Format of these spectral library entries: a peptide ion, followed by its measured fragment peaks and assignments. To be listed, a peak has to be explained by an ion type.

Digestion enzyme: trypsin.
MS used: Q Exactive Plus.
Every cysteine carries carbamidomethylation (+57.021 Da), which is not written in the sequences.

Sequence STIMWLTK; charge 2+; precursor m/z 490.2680
74.061;41 (imm(T))
84.081;48 (imm(K-NH3))
86.097;999 (imm(L/I))
104.053;48 (imm(M))
129.102;131 (y1-H2O)
130.086;58 (y1-NH3)
147.112;168 (y1)
159.091;216 (imm(W))
161.092;464 (a2)
171.076;116 (b2-H2O)
187.144;219 (internal TI-CO)
189.087;327 (b2)
197.129;51 (internal TI-H2O)
215.139;98 (internal TI)
217.137;132 (internal IM-CO)
230.149;94 (y2-H2O)
245.132;31 (internal IM)
248.160;429 (y2)
272.176;42 (internal WL-CO)
284.160;206 (b3-H2O)
290.132;49 (internal MW-CO)
300.171;58 (internal WL)
318.126;240 (internal MW)
343.234;28 (y3-H2O)
361.245;313 (y3)
401.216;31 (internal WLT)
431.211;313 (internal IMW)
532.259;54 (internal TIMW)
547.323;390 (y4)
660.351;44 (y5-H2O)
678.363;679 (y5)
791.443;379 (y6)
ID confidence: high

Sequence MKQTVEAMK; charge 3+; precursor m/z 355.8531
74.061;259 (y1++)
84.045;277 (imm(E-H2O))
84.081;999 (imm(K-NH3))
101.071;184 (imm(Q))
101.108;78 (imm(K))
102.055;179 (imm(E))
104.053;774 (imm(M))
129.102;963 (y1-H2O)
130.086;432 (y1-NH3)
147.113;680 (y1)
260.142;116 (b2)
278.153;308 (y2)
349.190;285 (y3)
388.200;42 (b3)
460.221;388 (b8++)
471.239;63 (b4-H2O)
478.232;456 (y4)
489.250;148 (b4)
ID confidence: high

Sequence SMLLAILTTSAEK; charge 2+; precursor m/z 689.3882
129.102;126 (y1-H2O)
147.112;77 (y1)
191.085;487 (a2)
219.079;999 (b2)
227.174;146 (internal LL)
298.213;95 (internal LLA)
314.148;91 (b3-H2O)
332.162;533 (b3)
434.227;89 (y4)
535.266;108 (y5)
636.315;368 (y6)
749.402;399 (y7)
862.486;478 (y8)
933.523;592 (y9)
1046.599;163 (y10)
1159.679;113 (y11)
ID confidence: high

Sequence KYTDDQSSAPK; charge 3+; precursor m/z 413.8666
88.040;140 (imm(D))
101.072;116 (imm(Q))
101.108;94 (a1)
129.102;624 (y1-H2O)
130.086;117 (y1-NH3)
136.076;494 (imm(Y))
147.113;230 (y1)
226.156;142 (y2-H2O)
244.167;999 (y2)
315.203;130 (y3)
402.236;429 (y4)
489.268;342 (y5)
491.221;88 (b4-NH3)
508.243;329 (b4)
600.295;113 (y6-NH3)
623.266;135 (b5)
ID confidence: high